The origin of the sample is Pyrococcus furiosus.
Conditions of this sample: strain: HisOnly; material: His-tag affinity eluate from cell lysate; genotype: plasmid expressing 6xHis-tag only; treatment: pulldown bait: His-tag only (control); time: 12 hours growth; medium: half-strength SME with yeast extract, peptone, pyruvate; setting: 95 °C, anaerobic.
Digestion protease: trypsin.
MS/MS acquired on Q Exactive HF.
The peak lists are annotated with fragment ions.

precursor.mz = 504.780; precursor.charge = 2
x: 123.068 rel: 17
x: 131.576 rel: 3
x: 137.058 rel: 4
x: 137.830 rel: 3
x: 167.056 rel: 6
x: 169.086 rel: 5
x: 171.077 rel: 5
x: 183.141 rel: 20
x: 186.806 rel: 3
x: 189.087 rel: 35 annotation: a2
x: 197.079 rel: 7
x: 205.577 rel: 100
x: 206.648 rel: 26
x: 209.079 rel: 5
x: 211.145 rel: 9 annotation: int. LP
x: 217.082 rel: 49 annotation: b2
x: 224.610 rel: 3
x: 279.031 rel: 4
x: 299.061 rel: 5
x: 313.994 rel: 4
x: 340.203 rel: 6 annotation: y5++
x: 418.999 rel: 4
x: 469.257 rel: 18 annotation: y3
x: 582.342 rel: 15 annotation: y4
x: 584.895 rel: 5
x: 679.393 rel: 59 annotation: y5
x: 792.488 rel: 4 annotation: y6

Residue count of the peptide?
Its length is 8 residues.

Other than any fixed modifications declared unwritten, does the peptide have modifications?
No, none.

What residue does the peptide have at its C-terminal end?
Arginine (R).

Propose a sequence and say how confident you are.
1. SELPIFFR (prob. 0.99)

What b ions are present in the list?
b2.

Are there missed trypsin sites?
It has none.